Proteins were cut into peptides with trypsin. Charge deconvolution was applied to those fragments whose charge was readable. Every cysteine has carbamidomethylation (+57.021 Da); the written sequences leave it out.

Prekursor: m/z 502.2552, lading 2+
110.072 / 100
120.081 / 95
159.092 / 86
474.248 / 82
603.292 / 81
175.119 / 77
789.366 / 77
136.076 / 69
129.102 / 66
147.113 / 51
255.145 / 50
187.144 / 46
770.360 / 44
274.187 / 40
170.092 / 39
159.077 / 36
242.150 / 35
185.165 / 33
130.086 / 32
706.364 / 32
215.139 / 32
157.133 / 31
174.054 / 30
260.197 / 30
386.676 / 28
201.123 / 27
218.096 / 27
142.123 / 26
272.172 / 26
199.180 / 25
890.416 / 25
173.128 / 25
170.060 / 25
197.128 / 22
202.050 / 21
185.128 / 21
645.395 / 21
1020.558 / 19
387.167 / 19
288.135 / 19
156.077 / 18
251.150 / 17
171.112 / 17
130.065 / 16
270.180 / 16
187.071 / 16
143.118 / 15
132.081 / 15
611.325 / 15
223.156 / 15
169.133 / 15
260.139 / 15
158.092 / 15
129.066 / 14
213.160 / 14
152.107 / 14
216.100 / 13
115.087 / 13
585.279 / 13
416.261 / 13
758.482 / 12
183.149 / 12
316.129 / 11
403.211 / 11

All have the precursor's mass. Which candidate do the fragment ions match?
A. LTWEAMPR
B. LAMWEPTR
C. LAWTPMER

Option A: LTWEAMPR.

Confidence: 0.99
Interpreted peaks: y1-NH3 (158.092) | imm(W) (159.092) | y1 (175.119) | a2 (187.144) | b2-H2O (197.128) | b2 (215.139) | y2-NH3 (255.145) | y2 (272.172) | y6-NH3++ (386.676) | internal WEA (387.167) | y3 (403.211) | y4 (474.248) | y5-H2O (585.279) | y5 (603.292) | y6 (789.366) | y7 (890.416)